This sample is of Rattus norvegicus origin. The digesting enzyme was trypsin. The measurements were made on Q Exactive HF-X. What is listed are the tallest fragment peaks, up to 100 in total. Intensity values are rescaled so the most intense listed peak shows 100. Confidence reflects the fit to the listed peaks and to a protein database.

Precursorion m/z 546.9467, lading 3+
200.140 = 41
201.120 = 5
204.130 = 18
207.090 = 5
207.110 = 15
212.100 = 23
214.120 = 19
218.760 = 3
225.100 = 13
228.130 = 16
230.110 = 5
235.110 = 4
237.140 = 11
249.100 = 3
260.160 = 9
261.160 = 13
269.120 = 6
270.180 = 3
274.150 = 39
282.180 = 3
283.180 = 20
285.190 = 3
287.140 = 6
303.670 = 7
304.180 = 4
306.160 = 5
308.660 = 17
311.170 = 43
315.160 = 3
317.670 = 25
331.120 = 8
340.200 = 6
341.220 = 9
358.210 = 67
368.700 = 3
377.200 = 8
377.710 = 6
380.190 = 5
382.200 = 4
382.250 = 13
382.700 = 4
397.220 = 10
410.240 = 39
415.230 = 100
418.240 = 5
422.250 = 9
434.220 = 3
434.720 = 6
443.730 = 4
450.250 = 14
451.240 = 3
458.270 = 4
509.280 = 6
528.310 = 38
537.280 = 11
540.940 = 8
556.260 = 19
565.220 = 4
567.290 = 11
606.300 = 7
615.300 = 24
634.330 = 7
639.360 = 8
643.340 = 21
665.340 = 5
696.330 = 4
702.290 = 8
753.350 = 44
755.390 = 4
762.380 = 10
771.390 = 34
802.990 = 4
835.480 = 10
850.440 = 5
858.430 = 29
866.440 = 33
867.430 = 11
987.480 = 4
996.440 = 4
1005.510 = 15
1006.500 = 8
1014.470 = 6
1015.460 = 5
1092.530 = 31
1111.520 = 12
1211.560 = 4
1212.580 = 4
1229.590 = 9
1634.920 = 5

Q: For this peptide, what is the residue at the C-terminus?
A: K, that is, lysine.

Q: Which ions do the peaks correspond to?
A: 261.160 is y3 +GGK, 358.210 is y4 +P, 415.230 is y5 +G, 528.310 is y6 +I, 643.340 is y7 +D, 771.390 is y8 +Q, 858.430 is y9 +S, 1005.510 is y10 +F, 1092.530 is y11 +S, 1229.590 is y12 +H, 615.300 is y12^2+, 212.100 is b3 +PGG, 311.170 is b4 +V, 410.240 is b5 +V, 274.150 is b6^2+ +H, 634.330 is b7 +S, 317.670 is b7^2+, 434.720 is b9^2+ +FS, 1111.520 is b11 +QD, 556.260 is b11^2+, 340.200 is y4-H2O, 377.200 is y8-H2O^2+, 987.480 is y10-H2O, 1211.560 is y12-H2O, 1212.580 is y12-NH3, 606.300 is y12-H2O^2+, 762.380 is y16-H2O^2+, 308.660 is b7-H2O^2+, 382.200 is b8-H2O^2+, 540.940 is precursor-H2O^3+, 214.120 is internal GGV, 225.100 is internal HS

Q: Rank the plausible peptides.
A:
#1 PGGVVHSFSQDIGPGGK (confidence 0.99)

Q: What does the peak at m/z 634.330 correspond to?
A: What appears at m/z 634.330 is b7, namely the first 7 residues (PGGVVHS), charge 1+.